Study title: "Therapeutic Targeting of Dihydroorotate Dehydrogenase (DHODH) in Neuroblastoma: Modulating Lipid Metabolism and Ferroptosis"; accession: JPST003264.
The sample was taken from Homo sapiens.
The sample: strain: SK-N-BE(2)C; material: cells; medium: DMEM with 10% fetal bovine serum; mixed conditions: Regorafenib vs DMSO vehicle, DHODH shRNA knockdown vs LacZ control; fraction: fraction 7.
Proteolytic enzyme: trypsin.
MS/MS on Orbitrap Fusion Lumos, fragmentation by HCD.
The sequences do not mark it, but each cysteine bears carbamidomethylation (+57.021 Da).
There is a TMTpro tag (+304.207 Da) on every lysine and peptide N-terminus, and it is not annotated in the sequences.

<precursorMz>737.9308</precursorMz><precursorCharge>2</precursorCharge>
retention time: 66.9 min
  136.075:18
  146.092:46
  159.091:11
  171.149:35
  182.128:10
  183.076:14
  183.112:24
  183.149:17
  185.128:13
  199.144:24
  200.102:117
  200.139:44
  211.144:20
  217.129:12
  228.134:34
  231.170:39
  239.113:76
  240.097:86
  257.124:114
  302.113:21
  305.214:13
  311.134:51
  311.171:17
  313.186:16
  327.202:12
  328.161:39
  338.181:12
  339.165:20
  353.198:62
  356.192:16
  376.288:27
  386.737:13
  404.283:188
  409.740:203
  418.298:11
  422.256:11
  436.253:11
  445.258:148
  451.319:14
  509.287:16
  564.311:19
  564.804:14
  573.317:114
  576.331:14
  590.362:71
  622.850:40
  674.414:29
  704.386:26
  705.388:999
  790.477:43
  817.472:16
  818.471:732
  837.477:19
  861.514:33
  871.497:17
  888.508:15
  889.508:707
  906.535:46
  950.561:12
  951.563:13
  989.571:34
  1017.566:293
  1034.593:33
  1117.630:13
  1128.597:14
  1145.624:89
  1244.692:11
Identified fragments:
231.170	y2+ +VL
404.283	b1+ +V
590.362	b2+ +W
705.388	b3+ +D
818.471	b4+ +L
889.508	b5+ +A
1017.566	b6+ +Q
1145.624	b7+ +Q
1244.692	b8+ +V
871.497	b5-H2O+
1128.597	b7-NH3+
376.288	a1+
790.477	a4+
861.514	a5+
989.571	a6+
1117.630	a7+
171.149	internal-VV-CO
185.128	internal-LA
199.144	internal-VV
200.102	internal-AQ
200.139	internal-QV-CO
228.134	internal-QV
257.124	internal-QQ
302.113	internal-WD
313.186	internal-LAQ
327.202	internal-QVV
328.161	internal-AQQ
356.192	internal-QQV
159.091	imm. W
305.214	cleaved tag
ID: VWDLAQQVVL [99%]
Formula: C63[13C]7H112N14[15N]2O18 | Calculated monoisotopic mass: 1473.8516 Da | Precursor mass error: -3.1 ppm | Backbone bonds with an ion: 8 of 9 | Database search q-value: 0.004 | From protein: Methylosome protein WDR77 (WDR77, Q9BQA1) | Protein positions: 151-160 | Taxon: Homo sapiens | Measured neutral mass: 1473.847 Da | Residues the ladder does not order: V9-L10